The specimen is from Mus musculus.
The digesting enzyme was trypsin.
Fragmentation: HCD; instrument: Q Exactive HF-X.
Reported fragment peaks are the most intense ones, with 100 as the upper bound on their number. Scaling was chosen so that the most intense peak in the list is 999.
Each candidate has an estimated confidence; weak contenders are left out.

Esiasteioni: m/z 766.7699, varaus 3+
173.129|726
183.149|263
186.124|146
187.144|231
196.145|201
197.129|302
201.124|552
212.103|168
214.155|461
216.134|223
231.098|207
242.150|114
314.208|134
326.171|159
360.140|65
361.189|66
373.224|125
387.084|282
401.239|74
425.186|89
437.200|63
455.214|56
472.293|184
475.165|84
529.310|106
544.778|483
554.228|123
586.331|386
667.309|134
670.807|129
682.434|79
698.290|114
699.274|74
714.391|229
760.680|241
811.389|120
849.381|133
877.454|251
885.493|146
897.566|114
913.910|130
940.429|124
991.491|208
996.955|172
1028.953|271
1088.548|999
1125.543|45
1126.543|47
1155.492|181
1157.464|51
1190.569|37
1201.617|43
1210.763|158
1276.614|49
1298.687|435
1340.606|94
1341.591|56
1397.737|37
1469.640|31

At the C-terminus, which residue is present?
The residue is arginine (R).

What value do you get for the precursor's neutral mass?
Using (m/z − 1.00728) × 3, the mass is 2297.288 Da.

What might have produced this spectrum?
SILSKPFKVPIPNYQGPLGSR (99%)

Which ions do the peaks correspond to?
1088.548  y10
173.129  a2
201.124  b2
544.778  y10++
1298.687  y12
586.331  y6
197.129  VP internal
877.454  y8
714.391  y7
216.134  SK internal
991.491  y9
472.293  PFKV internal
212.103  PN internal
1210.763  b11
885.493  b16++
314.208  b3
373.224  KPF internal
529.310  y5
682.434  PFKVPI internal
401.239  b4
Apparently also in the isolation window: QITEEDLEGKTEEEIEM[+15.9949]MK, 3+, precursor 766.68. Ions: b2 242.150, y3 425.186, y4 554.228, y9 1155.492, y11 1340.606